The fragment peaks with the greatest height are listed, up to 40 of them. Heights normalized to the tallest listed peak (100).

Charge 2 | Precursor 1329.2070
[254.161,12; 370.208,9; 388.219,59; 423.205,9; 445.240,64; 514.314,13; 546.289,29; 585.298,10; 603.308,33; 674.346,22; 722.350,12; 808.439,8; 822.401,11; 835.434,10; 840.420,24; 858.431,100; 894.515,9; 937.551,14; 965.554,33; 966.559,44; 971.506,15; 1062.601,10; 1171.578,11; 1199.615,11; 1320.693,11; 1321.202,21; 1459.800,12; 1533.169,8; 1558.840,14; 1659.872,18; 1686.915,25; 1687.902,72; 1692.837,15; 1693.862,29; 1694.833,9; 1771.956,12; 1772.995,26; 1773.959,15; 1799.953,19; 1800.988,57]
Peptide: FIPRPPSVAPPPMVAEIPSAGTGPGSK (90%)
Modified residues: none
Elemental formula: C121H193N31O34S
Precursor error: -2.0 ppm
Backbone bonds with an ion: 12 of 26
Protein: Y-box-binding protein 2 (YBX2, Q9Y2T7)
Species: Homo sapiens
Observed mass: 2656.399 Da
Order not fixed by the main ion series: F1-R4, P5-V8, P11-V14, A15-E16, P18-S19, P24-K27
Marked peaks: 254.161 is internal-PR | 370.208 is y4-H2O | 388.219 is y4 | 423.205 is internal-PPPM | 445.240 is y5 | 514.314 is b4 | 546.289 is y6 | 585.298 is y7-H2O | 603.308 is y7 | 674.346 is y8 | 835.434 is b16-NH3^2 | 840.420 is y10-H2O | 858.431 is y10 | 894.515 is b8 | 965.554 is b9 | 971.506 is y11 | 1062.601 is b10 | 1171.578 is y13 | 1320.693 is precursor-NH3^2 | 1321.202 is precursor-NH3^2 iso1 | 1686.915 is b16 | 1692.837 is y18 | 1799.953 is b17

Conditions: The biological source of the sample is Homo sapiens. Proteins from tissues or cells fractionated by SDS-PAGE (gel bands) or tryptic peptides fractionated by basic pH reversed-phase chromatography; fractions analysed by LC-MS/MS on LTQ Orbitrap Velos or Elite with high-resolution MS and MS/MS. Enzymatic digestion was performed using trypsin. Peptides were fragmented with HCD.